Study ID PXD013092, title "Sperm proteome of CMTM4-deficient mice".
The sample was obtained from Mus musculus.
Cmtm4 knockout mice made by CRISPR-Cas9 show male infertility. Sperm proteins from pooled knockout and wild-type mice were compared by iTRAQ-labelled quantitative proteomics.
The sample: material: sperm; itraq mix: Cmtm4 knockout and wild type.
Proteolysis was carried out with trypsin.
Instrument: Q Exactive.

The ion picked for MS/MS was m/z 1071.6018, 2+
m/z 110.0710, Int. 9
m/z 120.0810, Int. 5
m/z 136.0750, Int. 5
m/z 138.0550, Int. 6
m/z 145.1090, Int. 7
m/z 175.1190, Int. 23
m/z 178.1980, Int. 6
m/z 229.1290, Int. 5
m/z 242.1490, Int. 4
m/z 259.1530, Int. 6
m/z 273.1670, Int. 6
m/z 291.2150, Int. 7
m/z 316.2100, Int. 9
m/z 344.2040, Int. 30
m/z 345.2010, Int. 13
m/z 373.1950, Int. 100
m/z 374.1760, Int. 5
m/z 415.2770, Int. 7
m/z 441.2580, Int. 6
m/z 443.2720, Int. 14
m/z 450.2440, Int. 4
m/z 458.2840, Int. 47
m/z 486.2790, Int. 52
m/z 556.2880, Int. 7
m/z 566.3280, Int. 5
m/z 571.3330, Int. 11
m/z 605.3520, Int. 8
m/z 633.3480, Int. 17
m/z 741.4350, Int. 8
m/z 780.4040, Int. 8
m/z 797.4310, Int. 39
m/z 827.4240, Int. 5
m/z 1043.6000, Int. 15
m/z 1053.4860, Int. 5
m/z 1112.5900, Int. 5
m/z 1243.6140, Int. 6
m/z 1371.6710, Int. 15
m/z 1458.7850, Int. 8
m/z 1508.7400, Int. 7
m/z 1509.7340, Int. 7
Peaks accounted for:
175.1190  y(1) +R
1043.6000  y(10)
1458.7850  y(14)
273.1670  b(2) +(+144.10)-AG
344.2040  b(3) +A
443.2720  b(4) +V
571.3330  b(5) +Q
741.4350  b(7) +LG
316.2100  a(3)
415.2770  a(4)
566.3280  internal PGAVQL
120.0810  imm. F
145.1090  cleaved tag
Candidates:
  (+144.10)-AGAVQLGMVQPGAVQLGVFR	probable, 90%
Modified residues: an iTRAQ 4-plex tag on the N-terminus
Mass error: -0.5 ppm
Explained intensity: 27%
Cleavages seen: 8 of 19
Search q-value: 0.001
Protein: Glutamine rich 2 (Qrich2, A0A140LIY9)
Taxon: Mus musculus
Order not shown by the fragments: A1-G2, M8-Q10, P11-F19